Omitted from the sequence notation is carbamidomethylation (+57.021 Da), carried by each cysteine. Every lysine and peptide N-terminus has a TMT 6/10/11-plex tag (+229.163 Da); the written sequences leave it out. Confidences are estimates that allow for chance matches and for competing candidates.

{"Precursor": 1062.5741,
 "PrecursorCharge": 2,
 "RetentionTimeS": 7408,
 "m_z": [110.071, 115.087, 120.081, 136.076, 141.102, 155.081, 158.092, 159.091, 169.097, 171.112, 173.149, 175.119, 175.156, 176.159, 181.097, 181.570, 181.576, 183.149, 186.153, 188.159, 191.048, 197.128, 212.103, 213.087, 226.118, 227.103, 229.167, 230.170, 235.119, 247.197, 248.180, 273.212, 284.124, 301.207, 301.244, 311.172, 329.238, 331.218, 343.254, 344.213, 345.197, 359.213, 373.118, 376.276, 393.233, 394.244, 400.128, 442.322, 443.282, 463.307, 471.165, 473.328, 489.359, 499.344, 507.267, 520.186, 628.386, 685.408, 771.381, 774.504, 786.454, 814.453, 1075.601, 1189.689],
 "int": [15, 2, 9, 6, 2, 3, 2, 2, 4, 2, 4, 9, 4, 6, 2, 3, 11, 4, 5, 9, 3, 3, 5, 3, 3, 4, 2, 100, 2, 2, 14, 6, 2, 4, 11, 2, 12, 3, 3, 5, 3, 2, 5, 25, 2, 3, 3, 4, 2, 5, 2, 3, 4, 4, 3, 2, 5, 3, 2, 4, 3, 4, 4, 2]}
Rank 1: VLGEGEFGSVMEGNLK (almost certain)
Precursor mass error: -0.1 ppm
Share of listed intensity explained: 46%
Bond coverage: 8 of 15
Species: Mus musculus
Neutral mass: 2123.134 Da
Identified fragments:
376.276 → y1
489.359 → y2
329.238 → b1
442.322 → b2
499.344 → b3
628.386 → b4
685.408 → b5
814.453 → b6
301.244 → a1
786.454 → a6
120.081 → F immonium
230.170 → cleaved tag

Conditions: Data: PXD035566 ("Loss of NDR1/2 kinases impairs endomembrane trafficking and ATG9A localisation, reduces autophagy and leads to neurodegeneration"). The sample originates from Mus musculus. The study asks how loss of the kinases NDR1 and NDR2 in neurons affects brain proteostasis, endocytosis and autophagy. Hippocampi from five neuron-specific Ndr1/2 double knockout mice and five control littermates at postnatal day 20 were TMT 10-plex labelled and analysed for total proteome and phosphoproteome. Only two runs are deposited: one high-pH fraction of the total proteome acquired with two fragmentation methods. Experimental condition: strain: C57BL/6J background; material: hippocampus; time: postnatal day 20; extract: total proteome (phospho-enrichment flow-through), high-pH reversed-phase fraction; tmt mix: 5 control and 5 Ndr1/2 double knockout hippocampi; fraction: high-pH fraction 4. Peptides were produced with trypsin as the protease. MS2 spectra: HCD, acquired on Orbitrap Eclipse.